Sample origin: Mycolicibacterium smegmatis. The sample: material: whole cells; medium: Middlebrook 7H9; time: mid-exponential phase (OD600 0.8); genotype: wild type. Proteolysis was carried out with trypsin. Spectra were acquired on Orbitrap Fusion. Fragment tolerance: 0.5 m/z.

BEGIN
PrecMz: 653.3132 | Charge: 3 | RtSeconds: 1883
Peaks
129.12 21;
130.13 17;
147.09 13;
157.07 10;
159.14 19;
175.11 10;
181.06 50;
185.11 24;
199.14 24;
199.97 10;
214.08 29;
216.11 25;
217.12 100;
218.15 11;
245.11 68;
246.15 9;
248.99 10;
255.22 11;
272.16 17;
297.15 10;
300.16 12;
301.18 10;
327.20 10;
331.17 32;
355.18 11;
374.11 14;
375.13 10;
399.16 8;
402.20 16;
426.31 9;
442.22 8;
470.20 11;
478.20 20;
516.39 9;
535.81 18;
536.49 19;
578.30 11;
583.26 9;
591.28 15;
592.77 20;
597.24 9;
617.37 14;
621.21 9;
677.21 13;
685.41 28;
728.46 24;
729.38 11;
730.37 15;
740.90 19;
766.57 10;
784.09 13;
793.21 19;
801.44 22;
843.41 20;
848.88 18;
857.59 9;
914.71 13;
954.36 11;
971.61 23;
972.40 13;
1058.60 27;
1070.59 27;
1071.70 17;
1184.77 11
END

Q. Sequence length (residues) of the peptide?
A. The peptide has 16 residues.

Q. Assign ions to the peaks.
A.
147.09  y1
591.28  y5
728.46  y6
843.41  y7
971.61  y8
1070.59  y9
535.81  y9++
685.41  y11++
793.21  y13++
857.59  y14++
245.11  b2
374.11  b3
129.12  y1-H2O
217.12  a2
159.14  imm W
729.38  y6 13C
1071.70  y9 13C

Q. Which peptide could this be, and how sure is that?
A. {"DEESQWLVQDHSQTKK": "firm, 99%"}

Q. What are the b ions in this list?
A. b2 and b3.

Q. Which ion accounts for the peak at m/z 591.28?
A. The peak at m/z 591.28 comes from y5, that is, the last 5 residues (SQTKK), charge 1+.

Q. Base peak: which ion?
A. The peak at m/z 217.12 comes from a2, that is, the first 2 residues (DE), charge 1+, minus CO.

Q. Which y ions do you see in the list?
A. y1, y5, y6, y7, y8, y9, y11, y13 and y14.